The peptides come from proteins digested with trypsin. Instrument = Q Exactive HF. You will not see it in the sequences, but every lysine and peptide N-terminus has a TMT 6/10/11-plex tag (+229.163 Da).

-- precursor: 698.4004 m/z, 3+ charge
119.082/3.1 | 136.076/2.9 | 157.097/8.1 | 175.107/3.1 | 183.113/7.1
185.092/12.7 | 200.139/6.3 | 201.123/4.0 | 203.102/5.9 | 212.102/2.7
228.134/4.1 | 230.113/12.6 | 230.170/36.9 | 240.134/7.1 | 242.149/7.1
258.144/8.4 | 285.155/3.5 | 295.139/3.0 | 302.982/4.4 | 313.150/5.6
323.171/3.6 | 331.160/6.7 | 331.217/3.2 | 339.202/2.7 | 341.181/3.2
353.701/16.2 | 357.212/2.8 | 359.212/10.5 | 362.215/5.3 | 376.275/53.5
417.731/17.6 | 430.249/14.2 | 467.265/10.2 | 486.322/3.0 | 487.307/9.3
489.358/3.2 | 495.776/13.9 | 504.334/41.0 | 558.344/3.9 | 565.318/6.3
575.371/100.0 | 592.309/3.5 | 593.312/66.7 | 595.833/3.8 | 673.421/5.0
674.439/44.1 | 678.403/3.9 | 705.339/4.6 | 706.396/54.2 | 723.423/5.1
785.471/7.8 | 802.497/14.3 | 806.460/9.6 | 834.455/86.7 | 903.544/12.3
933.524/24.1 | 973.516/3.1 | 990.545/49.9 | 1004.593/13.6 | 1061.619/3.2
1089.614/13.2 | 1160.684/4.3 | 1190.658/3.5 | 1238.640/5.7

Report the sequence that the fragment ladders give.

The precursor's neutral mass is 2092.179 Da, given m/z 698.4004 and charge 3+.

y series (read from the C-terminus; start 19.018, water plus a proton):
y1 376.275: +357.257 = K(+229.16)
y2 504.334: +128.059 = Q
y3 575.371: +71.037 = A
y4 674.439: +99.068 = V
y5 802.497: +128.058 = Q
y6 903.544: +101.047 = T
y7 1004.593: +101.049 = T
y 1160.684: +156.091 = a mass that would fit R, or G + V
Subtract the last y ion from the whole peptide (MH+): 932.50 = a gap (residues unknown)

b series read N-terminus first; origin at a proton (1.007):
b1 359.212: +358.205 = E with the terminal +229.16
b2 430.249: +71.037 = A
b3 593.312: +163.063 = Y
b4 706.396: +113.084 = L/I
b5 834.455: +128.059 = Q
b6 933.524: +99.069 = V
b7 990.545: +57.021 = G
b8 1089.614: +99.069 = V
b9 1190.658: +101.044 = T

Assigned peptide EAYLQVGVTTQVAQK, theoretical mass 2092.193 Da. The ladders do not distinguish L from I.

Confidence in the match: firm, 99%
Peak labels:
| m/z | ion |
|---|---|
| 575.371 | y3 |
| 834.455 | b5 |
| 593.312 | b3 |
| 706.396 | b4 |
| 376.275 | y1 |
| 990.545 | b7 |
| 674.439 | y4 |
| 504.334 | y2 |
| 230.170 | cleaved tag |
| 933.524 | b6 |
| 802.497 | y5 |
| 430.249 | b2 |
| 1004.593 | y7 |
| 1089.614 | b8 |
| 185.092 | internal TT-H2O |
| 230.113 | internal TQ |
| 903.544 | y6 |
| 359.212 | b1 |
| 806.460 | a5 |
| 487.307 | y2-NH3 |
| 258.144 | internal GVT |
| 157.097 | internal VG |
| 785.471 | y5-NH3 |
| 240.134 | internal GVT-H2O |
| 242.149 | internal LQ |
| 183.113 | internal VT-H2O |
| 331.160 | internal TTQ |
| 565.318 | a3 |
| 200.139 | internal QV-CO |
| 203.102 | internal TT |
| 313.150 | internal TTQ-H2O |
| 1160.684 | y9 |
| 228.134 | internal QV |
| 201.123 | internal VT |
| 558.344 | y3-NH3 |
| 678.403 | a4 |
| 1190.658 | b9 |
| 285.155 | internal QVG |
| 1061.619 | a8 |
| 331.217 | a1 |
| 973.516 | b7-NH3 |
| 175.107 | internal TT-CO |
| 486.322 | y2-H2O |
| 136.076 | imm Y |
| 357.212 | internal VGVT |
| 212.102 | internal TQ-H2O |